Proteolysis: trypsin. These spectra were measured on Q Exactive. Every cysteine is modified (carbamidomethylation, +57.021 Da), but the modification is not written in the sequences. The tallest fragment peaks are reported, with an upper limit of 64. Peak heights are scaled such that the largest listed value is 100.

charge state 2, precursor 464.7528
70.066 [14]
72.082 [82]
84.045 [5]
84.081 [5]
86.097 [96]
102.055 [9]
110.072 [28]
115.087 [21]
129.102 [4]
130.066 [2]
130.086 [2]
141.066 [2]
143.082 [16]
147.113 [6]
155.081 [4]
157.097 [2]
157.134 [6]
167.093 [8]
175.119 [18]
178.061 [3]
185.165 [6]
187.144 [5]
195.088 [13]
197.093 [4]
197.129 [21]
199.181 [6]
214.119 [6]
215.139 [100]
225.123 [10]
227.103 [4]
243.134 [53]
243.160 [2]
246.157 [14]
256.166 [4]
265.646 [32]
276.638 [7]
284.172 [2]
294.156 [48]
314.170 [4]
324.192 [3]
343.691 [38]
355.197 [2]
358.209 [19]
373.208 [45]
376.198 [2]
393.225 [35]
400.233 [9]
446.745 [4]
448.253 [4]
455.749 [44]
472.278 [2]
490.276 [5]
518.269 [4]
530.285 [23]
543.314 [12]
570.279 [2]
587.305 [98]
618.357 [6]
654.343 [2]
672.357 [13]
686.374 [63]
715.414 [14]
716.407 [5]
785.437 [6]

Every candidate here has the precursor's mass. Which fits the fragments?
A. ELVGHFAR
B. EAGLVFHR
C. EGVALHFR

Pick A, ELVGHFAR. For the b and y ions, the match counts are 11 for A, 2 for B and 2 for C.

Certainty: 99%
Peak labels: 72.082 (imm. V); 84.045 (imm. E-H2O); 86.097 (imm. L/I); 102.055 (a1); 110.072 (imm. H); 129.102 (int(VG-CO)); 157.097 (int(VG)); 167.093 (int(GH-CO)); 175.119 (y1); 195.088 (int(GH)); 215.139 (a2); 225.123 (b2-H2O); 243.134 (b2); 246.157 (y2); 265.646 (y4(2+)); 294.156 (y5(2+)); 324.192 (b3-H2O); 343.691 (y6(2+)); 376.198 (y3-NH3); 393.225 (y3); 400.233 (y7(2+)); 455.749 (prec-H2O(2+)); 518.269 (b5-H2O); 530.285 (y4); 570.279 (y5-NH3); 587.305 (y5); 686.374 (y6)
Apparently also in the isolation window: AALEAVPEK/2 at m/z 464.26, with 143.082 (b2); 147.113 (y1); 256.166 (b3); 373.208 (y3); 472.278 (y4); 543.314 (y5); 672.357 (y6); 785.437 (y7)